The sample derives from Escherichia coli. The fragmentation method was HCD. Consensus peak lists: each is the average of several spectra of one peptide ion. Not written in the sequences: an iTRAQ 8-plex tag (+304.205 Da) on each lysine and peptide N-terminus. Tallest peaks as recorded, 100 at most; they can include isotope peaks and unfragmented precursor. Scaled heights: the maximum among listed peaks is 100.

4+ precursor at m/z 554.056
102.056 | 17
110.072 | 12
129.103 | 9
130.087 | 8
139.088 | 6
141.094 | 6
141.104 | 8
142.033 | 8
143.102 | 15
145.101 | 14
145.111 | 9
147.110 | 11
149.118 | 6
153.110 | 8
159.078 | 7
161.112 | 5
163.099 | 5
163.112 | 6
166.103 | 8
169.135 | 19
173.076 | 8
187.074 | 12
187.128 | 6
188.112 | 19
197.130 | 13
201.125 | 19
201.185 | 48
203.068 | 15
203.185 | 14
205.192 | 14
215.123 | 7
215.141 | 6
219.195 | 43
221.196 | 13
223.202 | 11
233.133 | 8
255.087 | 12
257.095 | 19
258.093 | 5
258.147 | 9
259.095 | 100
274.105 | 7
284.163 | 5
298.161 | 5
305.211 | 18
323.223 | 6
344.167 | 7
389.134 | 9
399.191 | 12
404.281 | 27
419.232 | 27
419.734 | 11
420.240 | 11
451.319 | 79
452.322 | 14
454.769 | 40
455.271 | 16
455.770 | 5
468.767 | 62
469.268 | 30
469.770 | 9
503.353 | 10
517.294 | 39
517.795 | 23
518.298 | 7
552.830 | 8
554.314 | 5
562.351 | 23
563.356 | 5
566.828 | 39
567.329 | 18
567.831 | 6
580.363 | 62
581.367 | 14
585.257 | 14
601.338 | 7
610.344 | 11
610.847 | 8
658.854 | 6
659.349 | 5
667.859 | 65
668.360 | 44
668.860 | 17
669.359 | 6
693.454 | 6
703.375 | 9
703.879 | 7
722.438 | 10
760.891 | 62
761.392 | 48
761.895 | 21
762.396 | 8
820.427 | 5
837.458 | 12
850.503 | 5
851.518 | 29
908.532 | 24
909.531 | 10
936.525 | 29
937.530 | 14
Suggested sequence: DRFNVPVSDADIEK
Assignment confidence: firm, 99%
Alternatives: none
Molecular formula: C83[13C]14H157N25[15N]2O31 | Calculated monoisotopic mass: 2212.1949 Da | Backbone bonds with an ion: 10 of 13 | From protein: Pyruvate dehydrogenase E1 component (aceE, P0AFG8) | Taxon: Escherichia coli
Matched peaks:
ion	m/z
immonium E	102.056
int SDA	274.105
int PVS	284.163
whole tag	305.211
int SDAD	389.134
int PVSD	399.191
b4^2	419.232
b4^2+i	419.734
b4^2+2i	420.240
y1	451.319
y1+i	452.322
b5^2	468.767
b5^2+i	469.268
b5^2+2i	469.770
b6^2	517.294
b6^2+i	517.795
b6^2+2i	518.298
y2-H2O	562.351
y2-H2O+i	563.356
b7^2	566.828
b7^2+i	567.329
b7^2+2i	567.831
y2	580.363
y2+i	581.367
int PVSDAD	585.257
b8-H2O^2	601.338
b8^2	610.344
b8^2+i	610.847
b9-H2O^2	658.854
b9-H2O^2+i	659.349
b9^2	667.859
b9^2+i	668.360
b9^2+2i	668.860
b9^2+3i	669.359
y3	693.454
b10^2	703.375
b10^2+i	703.879
b11^2	760.891
b11^2+i	761.392
b11^2+2i	761.895
b11^2+3i	762.396
b4-NH3	820.427
b4	837.458
a5	908.532
a5+i	909.531
b5	936.525
b5+i	937.530